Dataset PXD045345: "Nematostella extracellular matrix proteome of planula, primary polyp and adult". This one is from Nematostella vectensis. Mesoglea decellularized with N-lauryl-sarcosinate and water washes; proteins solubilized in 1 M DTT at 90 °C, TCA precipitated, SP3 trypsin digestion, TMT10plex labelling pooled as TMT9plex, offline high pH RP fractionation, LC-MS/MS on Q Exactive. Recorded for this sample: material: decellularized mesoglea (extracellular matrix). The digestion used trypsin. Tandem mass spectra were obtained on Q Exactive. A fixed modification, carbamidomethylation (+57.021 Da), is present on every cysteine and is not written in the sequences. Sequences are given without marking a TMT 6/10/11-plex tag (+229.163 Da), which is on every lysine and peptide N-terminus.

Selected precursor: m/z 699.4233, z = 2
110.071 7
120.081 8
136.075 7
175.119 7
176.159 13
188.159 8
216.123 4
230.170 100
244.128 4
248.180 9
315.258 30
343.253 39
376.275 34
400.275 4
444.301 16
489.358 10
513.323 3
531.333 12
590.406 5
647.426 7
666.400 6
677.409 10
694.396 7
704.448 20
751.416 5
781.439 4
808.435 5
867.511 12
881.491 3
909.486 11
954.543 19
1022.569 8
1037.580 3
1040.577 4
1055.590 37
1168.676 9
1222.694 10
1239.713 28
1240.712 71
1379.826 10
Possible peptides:
#1 LTAASVYSK (prob. 0.90)
Calculated mass: 1396.8332 Da; Precursor error: -0.8 ppm; Intensity explained: 49%; Backbone bonds with an ion: 3 of 8; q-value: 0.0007; Species: Nematostella vectensis; Precursor neutral mass: 1396.832 Da; Order not shown by the fragments: A3-S8
Peak assignments: 230.170 = intact tag | 343.253 = b1 | 1055.590 = y8 | 376.275 = y1 | 315.258 = a1 | 954.543 = y7 | 444.301 = b2 | 1022.569 = b8 | 136.075 = Imm-Y | 244.128 = internal TAA | 1037.580 = y8-H2O